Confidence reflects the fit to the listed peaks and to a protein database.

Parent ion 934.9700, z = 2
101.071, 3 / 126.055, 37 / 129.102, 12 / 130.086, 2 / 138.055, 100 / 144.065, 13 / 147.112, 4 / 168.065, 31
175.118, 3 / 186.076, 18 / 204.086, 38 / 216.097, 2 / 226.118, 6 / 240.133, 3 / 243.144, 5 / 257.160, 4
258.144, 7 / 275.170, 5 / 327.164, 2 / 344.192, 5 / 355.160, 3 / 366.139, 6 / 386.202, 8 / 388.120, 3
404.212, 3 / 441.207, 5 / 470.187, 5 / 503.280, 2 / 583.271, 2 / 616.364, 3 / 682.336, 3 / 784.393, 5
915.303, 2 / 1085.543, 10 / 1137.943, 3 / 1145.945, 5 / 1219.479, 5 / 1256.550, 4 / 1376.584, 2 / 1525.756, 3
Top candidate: KNTPASGQPQEDLVEQK [99%]
PTMs: none; Termini: one end was not made by the enzyme; Order taken from the database: K1-N2, P4-Q8, P9-D12
Labelled peaks: 101.071 is imm Q; 129.102 is y1-H2O; 130.086 is y1-NH3; 147.112 is y1; 226.118 is b2-NH3; 243.144 is b2; 257.160 is y2-H2O; 258.144 is y2-NH3; 275.170 is y2; 327.164 is b3-NH3; 344.192 is b3; 386.202 is y3-H2O; 404.212 is y3; 503.280 is y4; 616.364 is y5; 784.393 is b8; 1085.543 is y9; 1525.756 is y14

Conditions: Taxonomy: Rattus norvegicus. Recorded for this sample: method: nanoLC-MS/MS, data-dependent acquisition, label-free. Proteolytic enzyme: trypsin.